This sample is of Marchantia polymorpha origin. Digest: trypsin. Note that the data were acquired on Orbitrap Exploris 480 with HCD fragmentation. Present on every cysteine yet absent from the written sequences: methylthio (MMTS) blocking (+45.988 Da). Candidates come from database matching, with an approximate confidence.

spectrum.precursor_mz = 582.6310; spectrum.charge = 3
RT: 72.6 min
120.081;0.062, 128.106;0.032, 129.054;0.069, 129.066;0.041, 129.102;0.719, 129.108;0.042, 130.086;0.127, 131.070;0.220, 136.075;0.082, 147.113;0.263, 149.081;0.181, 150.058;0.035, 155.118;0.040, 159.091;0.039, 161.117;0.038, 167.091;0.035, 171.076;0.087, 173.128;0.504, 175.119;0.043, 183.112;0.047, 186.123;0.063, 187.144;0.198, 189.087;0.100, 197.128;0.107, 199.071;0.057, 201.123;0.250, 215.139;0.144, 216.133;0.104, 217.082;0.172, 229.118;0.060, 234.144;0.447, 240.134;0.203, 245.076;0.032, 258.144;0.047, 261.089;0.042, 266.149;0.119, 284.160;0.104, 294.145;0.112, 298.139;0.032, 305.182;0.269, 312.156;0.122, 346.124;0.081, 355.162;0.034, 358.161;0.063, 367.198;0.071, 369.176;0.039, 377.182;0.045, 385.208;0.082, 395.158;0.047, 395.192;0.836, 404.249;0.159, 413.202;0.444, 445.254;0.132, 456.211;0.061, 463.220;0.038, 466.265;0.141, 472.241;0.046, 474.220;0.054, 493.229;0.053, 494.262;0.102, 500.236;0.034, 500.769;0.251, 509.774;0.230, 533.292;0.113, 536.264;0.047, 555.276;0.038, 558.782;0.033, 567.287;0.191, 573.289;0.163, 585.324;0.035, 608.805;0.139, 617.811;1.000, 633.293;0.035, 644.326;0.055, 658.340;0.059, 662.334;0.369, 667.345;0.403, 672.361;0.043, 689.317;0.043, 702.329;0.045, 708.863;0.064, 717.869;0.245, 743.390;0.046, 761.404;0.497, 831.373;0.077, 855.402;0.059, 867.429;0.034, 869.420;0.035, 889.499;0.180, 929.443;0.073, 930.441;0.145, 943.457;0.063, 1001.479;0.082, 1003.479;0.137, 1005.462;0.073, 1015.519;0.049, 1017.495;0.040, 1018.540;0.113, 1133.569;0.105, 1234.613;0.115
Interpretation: [Gln->pyro-Glu]-QSLTVTDEKVEEVASK
Probability correct: 0.99
Modifications: cyclisation to pyroglutamate on the N-terminus; Mass error: -1.1 ppm; Intensity explained: 75%; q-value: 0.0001; From protein: Uncharacterized protein (AXG93_163s1270, A0A176VCA7); Organism: Marchantia polymorpha; Observed mass: 1744.871 Da
Peaks accounted for: {"147.11": "y1 +K", "234.14": "y2 +S", "305.18": "y3 +A", "404.25": "y4 +V", "533.29": "y5 +E", "662.33": "y6 +E", "761.40": "y7 +V", "889.50": "y8 +K", "445.25": "y8++", "1018.54": "y9 +E", "509.77": "y9++", "1133.57": "y10 +D", "567.29": "y10++", "1234.61": "y11 +T", "617.81": "y11++", "667.35": "y12++ +V", "717.87": "y13++ +T", "199.07": "b2 +[Gln->pyro-Glu]-QS", "312.16": "b3 +L", "413.20": "b4 +T", "129.10": "y1-H2O", "130.09": "y1-NH3", "216.13": "y2-H2O", "258.14": "y5-H2O++", "644.33": "y6-H2O", "743.39": "y7-H2O", "500.77": "y9-H2O++", "608.81": "y11-H2O++", "658.34": "y12-H2O++", "708.86": "y13-H2O++", "294.15": "b3-H2O", "395.19": "b4-H2O", "494.26": "b5-H2O", "171.08": "a2", "284.16": "a3", "385.21": "a4", "173.13": "internal-SL-CO", "183.11": "internal-SL-H2O", "187.14": "internal-LT-CO", "189.09": "internal-TD-CO", "197.13": "internal-LT-H2O", "201.12": "internal-SL", "215.14": "internal-LT", "217.08": "internal-TD", "229.12": "internal-VE", "245.08": "internal-DE", "346.12": "internal-TDE", "358.16": "internal-VEE", "472.24": "internal-DEKV", "474.22": "internal-TDEK"}